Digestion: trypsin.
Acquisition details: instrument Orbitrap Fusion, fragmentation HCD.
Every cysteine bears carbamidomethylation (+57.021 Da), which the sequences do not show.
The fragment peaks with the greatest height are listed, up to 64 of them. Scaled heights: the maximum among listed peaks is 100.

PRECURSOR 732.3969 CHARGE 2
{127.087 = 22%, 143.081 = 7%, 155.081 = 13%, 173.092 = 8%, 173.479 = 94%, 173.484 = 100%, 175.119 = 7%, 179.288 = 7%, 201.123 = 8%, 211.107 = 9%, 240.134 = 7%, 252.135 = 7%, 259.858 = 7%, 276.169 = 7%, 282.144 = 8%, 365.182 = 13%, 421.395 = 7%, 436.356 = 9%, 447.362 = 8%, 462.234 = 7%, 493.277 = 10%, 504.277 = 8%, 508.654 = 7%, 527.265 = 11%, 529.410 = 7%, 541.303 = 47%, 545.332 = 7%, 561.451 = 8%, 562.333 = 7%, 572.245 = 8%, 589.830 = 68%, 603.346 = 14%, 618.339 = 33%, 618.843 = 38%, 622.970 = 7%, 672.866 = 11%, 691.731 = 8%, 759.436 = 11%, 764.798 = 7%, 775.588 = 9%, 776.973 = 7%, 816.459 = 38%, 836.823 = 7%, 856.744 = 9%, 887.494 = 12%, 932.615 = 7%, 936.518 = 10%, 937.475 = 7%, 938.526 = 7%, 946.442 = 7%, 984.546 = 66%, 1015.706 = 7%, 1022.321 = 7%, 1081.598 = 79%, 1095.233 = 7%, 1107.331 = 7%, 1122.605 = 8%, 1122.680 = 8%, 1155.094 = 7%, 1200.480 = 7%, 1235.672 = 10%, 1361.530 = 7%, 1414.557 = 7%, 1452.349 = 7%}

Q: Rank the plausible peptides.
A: {"EVGPPPAGGVVSLER": "99%"}

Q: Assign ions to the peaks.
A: int GP-CO = 127.087 | int GP = 155.081 | y1 = 175.119 | a2 = 201.123 | b2-H2O = 211.107 | int GPP = 252.135 | b4-H2O = 365.182 | b5-H2O = 462.234 | y4 = 504.277 | y11++ = 541.303 | y12++ = 589.830 | y5 = 603.346 | y13++ = 618.339 | y13++ isotope = 618.843 | y7 = 759.436 | y8 = 816.459 | y9 = 887.494 | y10 = 984.546 | y11 = 1081.598 | y13 = 1235.672

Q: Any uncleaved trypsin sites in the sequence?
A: There are none.

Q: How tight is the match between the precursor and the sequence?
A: Calculated m/z 732.3963 implies an error of +0.9 ppm.